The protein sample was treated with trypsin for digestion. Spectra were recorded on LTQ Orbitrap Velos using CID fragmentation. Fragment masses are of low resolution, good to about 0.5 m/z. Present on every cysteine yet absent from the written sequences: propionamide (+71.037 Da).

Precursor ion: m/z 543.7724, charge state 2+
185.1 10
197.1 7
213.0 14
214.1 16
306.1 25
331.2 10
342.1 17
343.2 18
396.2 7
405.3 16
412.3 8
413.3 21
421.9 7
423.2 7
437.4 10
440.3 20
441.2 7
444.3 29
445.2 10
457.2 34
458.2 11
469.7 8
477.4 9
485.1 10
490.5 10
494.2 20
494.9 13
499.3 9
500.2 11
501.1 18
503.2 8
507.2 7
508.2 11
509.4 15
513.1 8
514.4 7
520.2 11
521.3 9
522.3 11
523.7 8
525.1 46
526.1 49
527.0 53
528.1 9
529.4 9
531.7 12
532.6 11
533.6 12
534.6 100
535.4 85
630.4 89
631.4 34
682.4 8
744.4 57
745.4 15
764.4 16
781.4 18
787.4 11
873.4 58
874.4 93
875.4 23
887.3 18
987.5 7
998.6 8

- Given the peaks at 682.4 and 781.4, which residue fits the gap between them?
  The two peaks differ by 99.0; this matches valine (V), residue mass 99.1.

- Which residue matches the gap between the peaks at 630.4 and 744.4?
  Spacing 114.0 -> asparagine (N), residue mass 114.0.

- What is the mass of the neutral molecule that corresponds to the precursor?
  From (m/z − 1.00728) × 2 we get 1085.530 Da.

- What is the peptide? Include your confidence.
  VNENPQVMR - 0.99

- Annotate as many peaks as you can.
  b2-NH3 at 197.1, b2 at 214.1, y2 at 306.1, b3 at 343.2, y3 at 405.3, y7 2+ at 437.4, b4-NH3 at 440.3, b4-NH3 isotope at 441.2, b4 at 457.2, b4 isotope at 458.2, p-H2O 2+ at 534.6, y5 at 630.4, y5 isotope at 631.4, b6 at 682.4, y6 at 744.4, y6 isotope at 745.4, b7-NH3 at 764.4, b7 at 781.4, y7 at 873.4, y8 at 987.5

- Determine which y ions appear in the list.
  y2, y3, y5, y6, y7 and y8.

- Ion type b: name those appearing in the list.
  b2, b3, b4, b6 and b7.

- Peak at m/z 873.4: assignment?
  m/z 873.4 is identified as y7, representing the last 7 residues (ENPQVMR), charge 1+.